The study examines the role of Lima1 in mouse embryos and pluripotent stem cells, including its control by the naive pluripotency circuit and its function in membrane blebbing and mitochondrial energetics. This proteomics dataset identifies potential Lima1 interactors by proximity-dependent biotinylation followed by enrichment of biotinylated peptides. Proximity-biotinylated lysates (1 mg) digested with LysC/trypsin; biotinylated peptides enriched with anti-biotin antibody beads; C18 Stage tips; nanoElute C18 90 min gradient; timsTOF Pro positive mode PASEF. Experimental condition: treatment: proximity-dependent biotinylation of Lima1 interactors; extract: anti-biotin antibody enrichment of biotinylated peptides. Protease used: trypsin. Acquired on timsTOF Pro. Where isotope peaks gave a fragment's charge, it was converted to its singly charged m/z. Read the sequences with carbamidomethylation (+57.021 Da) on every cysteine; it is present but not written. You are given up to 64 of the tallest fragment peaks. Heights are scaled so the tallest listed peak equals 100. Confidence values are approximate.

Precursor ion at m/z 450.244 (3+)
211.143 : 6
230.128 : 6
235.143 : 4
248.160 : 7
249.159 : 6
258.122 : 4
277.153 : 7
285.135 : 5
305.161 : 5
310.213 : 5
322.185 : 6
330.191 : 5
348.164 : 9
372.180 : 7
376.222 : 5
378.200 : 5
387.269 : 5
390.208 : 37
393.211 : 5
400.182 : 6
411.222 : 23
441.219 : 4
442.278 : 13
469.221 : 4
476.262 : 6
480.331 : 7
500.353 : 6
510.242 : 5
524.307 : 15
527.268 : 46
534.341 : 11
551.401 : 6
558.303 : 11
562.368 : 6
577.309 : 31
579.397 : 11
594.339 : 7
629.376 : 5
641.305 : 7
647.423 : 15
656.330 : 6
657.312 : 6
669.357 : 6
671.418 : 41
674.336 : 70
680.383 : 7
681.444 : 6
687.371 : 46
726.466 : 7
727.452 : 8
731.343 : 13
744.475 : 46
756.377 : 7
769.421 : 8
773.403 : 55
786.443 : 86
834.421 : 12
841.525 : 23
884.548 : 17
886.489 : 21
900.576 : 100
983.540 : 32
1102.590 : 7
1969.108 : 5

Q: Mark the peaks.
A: 674.336 -> y5 | 773.403 -> y6 | 527.268 -> y4 | 390.208 -> y3 | 983.540 -> y8 | 886.489 -> y7 | 558.303 -> b5-H2O | 348.164 -> b3-H2O | 756.377 -> y6-NH3 | 1102.590 -> y9-H2O | 594.339 -> PLVFH internal | 657.312 -> y5-NH3 | 656.330 -> y5-H2O | 310.213 -> PLV internal | 510.242 -> y4-NH3 | 378.200 -> y6-H2O++

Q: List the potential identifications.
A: EVHPLVFHTNR
Confidence: confident

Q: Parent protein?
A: GTP-binding nuclear protein Ran (Ran, P62827), residues 46 to 56.

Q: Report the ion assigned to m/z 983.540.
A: The peak at m/z 983.540 comes from y8, that is, the last 8 residues (PLVFHTNR), charge 1+.

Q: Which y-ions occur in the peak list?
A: y3, y4, y5, y6, y7 and y8.